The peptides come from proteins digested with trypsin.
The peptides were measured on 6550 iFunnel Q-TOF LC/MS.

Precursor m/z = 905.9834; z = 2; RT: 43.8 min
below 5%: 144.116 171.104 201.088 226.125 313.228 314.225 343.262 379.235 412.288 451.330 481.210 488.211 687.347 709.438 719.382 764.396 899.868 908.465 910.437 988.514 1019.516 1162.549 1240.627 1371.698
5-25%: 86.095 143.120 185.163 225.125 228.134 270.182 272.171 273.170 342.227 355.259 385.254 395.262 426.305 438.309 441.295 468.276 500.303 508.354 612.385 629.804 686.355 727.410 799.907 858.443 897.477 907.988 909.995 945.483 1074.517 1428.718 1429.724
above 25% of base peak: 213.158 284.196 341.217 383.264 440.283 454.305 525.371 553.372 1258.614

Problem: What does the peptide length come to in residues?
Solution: 17 residues long.

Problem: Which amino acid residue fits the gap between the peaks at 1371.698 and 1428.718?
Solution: The peaks are 57.020 apart, matching glycine (G) with residue mass 57.021.

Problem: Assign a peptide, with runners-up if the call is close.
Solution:
1) LVAVGLPSESMDLNIPR - high, 99%

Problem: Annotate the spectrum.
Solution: 86.095 -> imm. L/I | 185.163 -> a2 | 213.158 -> b2 | 228.134 -> int LN | 270.182 -> int VAV | 272.171 -> y2 | 284.196 -> b3 | 341.217 -> int LNI | 383.264 -> b4 | 385.254 -> y3 | 412.288 -> a5 | 440.283 -> b5 | 525.371 -> a6 | 553.372 -> b6 | 612.385 -> y5 | 629.804 -> y11(2+) | 686.355 -> y12(2+) | 727.410 -> y6 | 764.396 -> y14(2+) | 799.907 -> y15(2+) | 858.443 -> y7 | 897.477 -> p-NH3(2+) | 945.483 -> y8 | 1074.517 -> y9 | 1258.614 -> y11 | 1371.698 -> y12 | 1428.718 -> y13 | 1429.724 -> y13+i

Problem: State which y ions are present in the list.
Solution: y2, y3, y5, y6, y7, y8, y9, y11, y12, y13, y14 and y15.